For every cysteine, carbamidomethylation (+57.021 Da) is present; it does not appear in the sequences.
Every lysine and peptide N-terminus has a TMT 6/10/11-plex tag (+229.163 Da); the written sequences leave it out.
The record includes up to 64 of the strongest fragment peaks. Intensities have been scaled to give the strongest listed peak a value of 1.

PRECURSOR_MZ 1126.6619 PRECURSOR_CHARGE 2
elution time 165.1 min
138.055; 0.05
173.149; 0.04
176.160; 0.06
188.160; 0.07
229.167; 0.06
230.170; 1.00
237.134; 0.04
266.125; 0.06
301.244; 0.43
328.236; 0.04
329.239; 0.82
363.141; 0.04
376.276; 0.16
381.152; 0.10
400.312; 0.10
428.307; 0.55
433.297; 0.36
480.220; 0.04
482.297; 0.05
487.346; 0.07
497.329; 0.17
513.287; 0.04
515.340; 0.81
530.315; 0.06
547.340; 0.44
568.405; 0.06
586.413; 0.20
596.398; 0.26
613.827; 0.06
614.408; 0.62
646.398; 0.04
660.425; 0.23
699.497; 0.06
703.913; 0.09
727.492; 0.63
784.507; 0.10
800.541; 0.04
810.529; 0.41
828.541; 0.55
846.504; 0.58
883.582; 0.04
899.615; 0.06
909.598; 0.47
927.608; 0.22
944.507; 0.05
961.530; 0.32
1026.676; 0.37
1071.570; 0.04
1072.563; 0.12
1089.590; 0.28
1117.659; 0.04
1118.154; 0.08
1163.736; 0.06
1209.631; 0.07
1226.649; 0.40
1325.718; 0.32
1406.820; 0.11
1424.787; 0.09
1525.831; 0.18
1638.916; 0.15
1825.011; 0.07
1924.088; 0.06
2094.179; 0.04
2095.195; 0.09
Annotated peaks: 376.276 y1 +K, 433.297 y2 +G, 547.340 y3 +N, 660.425 y4 +L, 846.504 y5 +W, 961.530 y6 +D, 1089.590 y7 +Q, 1226.649 y8 +H, 613.827 y8²⁺, 1325.718 y9 +V, 1424.787 y10 +V, 1525.831 y11 +T, 1638.916 y12 +L, 1825.011 y14 +SV, 1924.088 y15 +V, 329.239 b1 +V, 428.307 b2 +V, 515.340 b3 +S, 614.408 b4 +V, 727.492 b5 +L, 828.541 b6 +T, 927.608 b7 +V, 1026.676 b8 +V, 1163.736 b9 +H, 646.398 b10²⁺ +Q, 1406.820 b11 +D, 703.913 b11²⁺, 530.315 y3-NH3, 944.507 y6-NH3, 1071.570 y7-H2O, 1072.563 y7-NH3, 1209.631 y8-NH3, 497.329 b3-H2O, 596.398 b4-H2O, 810.529 b6-H2O, 909.598 b7-H2O, 301.244 a1, 400.312 a2, 487.346 a3, 586.413 a4, 699.497 a5, 800.541 a6, 899.615 a7, 1117.659 parent-H2O²⁺, 1118.154 parent-NH3²⁺, 237.134 int(VH), 266.125 int(HQ), 381.152 int(HQD), 480.220 int(VHQD), 230.170 whole tag
Interpretation: VVSVLTVVHQDWLNGK
Reliability: 0.99
Next best: none
Chemical formula: C98[13C]8H172N24[15N]2O27
Monoisotopic mass: 2251.3094 Da
Precursor error: -0.1 ppm
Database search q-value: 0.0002
Precursor neutral mass: 2251.309 Da

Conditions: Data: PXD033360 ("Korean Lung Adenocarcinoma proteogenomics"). The sample comes from Homo sapiens. The sample: material: lung tissue; clinical group: never-smoker lung adenocarcinoma without EGFR or ALK alteration; extract: tryptic peptides, high-pH reversed-phase fraction, global proteome; fraction: 3. The protease used was trypsin. Run on Q Exactive, fragmented with HCD.